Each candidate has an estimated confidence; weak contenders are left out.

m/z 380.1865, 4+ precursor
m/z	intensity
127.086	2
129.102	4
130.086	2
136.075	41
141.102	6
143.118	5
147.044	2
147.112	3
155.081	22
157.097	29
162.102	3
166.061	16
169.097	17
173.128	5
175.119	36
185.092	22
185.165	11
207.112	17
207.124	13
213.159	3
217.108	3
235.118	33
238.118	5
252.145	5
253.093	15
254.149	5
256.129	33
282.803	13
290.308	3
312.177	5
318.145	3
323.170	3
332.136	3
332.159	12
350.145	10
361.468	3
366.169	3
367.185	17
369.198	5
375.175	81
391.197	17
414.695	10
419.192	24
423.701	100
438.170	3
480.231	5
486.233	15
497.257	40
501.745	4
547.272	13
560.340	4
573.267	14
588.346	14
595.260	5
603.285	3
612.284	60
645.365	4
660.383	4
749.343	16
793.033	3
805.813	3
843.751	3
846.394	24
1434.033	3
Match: SPAYPGVPHDQGHR
Conf.: 99%
Modifications: none
Calculated mass: 1516.7171 Da
Mass error: -0.2 ppm
Explained intensity: 84%
Bond coverage: 12 of 13
Protein match: Reaction center protein M chain (THSYN_31130, A0A2K8UIS0)
Location: 15-28
Species: Candidatus Thiodictyon
Observed mass: 1516.717 Da
Order taken from the database: S1-P2
Peak labels:
127.086	2	internal PG-CO
129.102	4	unknown
130.086	2	unknown
136.075	41	Imm-Y
141.102	6	internal PA-CO
143.118	5	unknown
147.044	2	unknown
147.112	3	unknown
155.081	22	internal PG
157.097	29	a2
162.102	3	unknown
166.061	16	unknown
169.097	17	internal PA
173.128	5	unknown
175.119	36	y1
185.092	22	b2
185.165	11	unknown
207.112	17	unknown
207.124	13	internal PH-CO
213.159	3	unknown
217.108	3	unknown
235.118	33	internal PH
238.118	5	b3-H2O
252.145	5	unknown
253.093	15	internal HD
254.149	5	internal PGV
256.129	33	b3
282.803	13	y7 3+
290.308	3	unknown
312.177	5	y2
318.145	3	internal YPG
323.170	3	unknown
332.136	3	unknown
332.159	12	internal PAY
350.145	10	internal PHD
361.468	3	unknown
366.169	3	y6-H2O 2+
367.185	17	y10 3+
369.198	5	y3
375.175	81	y6 2+
391.197	17	a4
414.695	10	y7-H2O 2+
419.192	24	b4
423.701	100	y7 2+
438.170	3	internal HDQG
480.231	5	y4-NH3
486.233	15	internal PAYPG
497.257	40	y4
501.745	4	y9 2+
547.272	13	unknown
560.340	4	unknown
573.267	14	b6
588.346	14	unknown
595.260	5	y5-NH3
603.285	3	internal PGVPHD
612.284	60	y5
645.365	4	unknown
660.383	4	unknown
749.343	16	y6
793.033	3	unknown
805.813	3	unknown
843.751	3	unknown
846.394	24	y7
1434.033	3	unknown

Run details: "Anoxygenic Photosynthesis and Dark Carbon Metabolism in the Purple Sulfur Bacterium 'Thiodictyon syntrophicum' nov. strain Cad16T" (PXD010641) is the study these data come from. Derived from Candidatus Thiodictyon syntrophicum str. Cad16. Conditions of this sample: strain: Cad16T; genome: GCA_002813775.1; material: cells from in situ dialysis bag culture; medium: autotrophic Pfennig's medium II; setting: Lake Cadagno chemocline, in situ. Protease: trypsin. Setup: Q Exactive, HCD.